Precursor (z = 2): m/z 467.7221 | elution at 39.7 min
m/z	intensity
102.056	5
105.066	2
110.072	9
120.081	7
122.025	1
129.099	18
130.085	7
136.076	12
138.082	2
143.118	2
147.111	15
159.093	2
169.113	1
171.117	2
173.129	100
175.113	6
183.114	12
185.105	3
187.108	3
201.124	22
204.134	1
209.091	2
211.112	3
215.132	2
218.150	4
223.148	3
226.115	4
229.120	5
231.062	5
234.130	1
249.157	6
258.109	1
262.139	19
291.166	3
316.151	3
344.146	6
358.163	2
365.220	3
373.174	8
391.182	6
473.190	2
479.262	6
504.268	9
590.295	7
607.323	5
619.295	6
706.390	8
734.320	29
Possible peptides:
- SIDDLEDK (high, 99%)
Chemical formula: C38H63N9O18 | Backbone bonds with an ion: 6 of 7 | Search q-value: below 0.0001 | Taxon: Gallus gallus
Assignments:
102.056	5	Imm-E
105.066	2	?
110.072	9	?
120.081	7	?
122.025	1	?
129.099	18	?
130.085	7	y1-NH3
136.076	12	?
138.082	2	?
143.118	2	?
147.111	15	y1
159.093	2	?
169.113	1	?
171.117	2	?
173.129	100	a2
175.113	6	?
183.114	12	b2-H2O
185.105	3	?
187.108	3	?
201.124	22	b2
204.134	1	?
209.091	2	?
211.112	3	?
215.132	2	?
218.150	4	?
223.148	3	?
226.115	4	?
229.120	5	?
231.062	5	int. DD
234.130	1	?
249.157	6	?
258.109	1	?
262.139	19	y2
291.166	3	?
316.151	3	b3
344.146	6	int. IDD
358.163	2	int. DLE
365.220	3	?
373.174	8	y3-H2O
391.182	6	y3
473.190	2	int. DDLE
479.262	6	?
504.268	9	y4
590.295	7	?
607.323	5	?
619.295	6	y5
706.390	8	?
734.320	29	y6
Probable co-eluting peptide: EVVQNFAK, 2+, precursor 467.75. Ions: y2 = 218.150, b2 = 229.120, y3 = 365.220, y4 = 479.262, y5 = 607.323, y6 = 706.390

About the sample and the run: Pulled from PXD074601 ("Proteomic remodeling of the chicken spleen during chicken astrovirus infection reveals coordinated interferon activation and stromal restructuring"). The sample was taken from Gallus gallus. Sample details: strain: specific-pathogen-free White Leghorn; material: spleen; time: 4 days post-infection. Proteins were proteolysed with trypsin. Mass spectrometer: Q Exactive.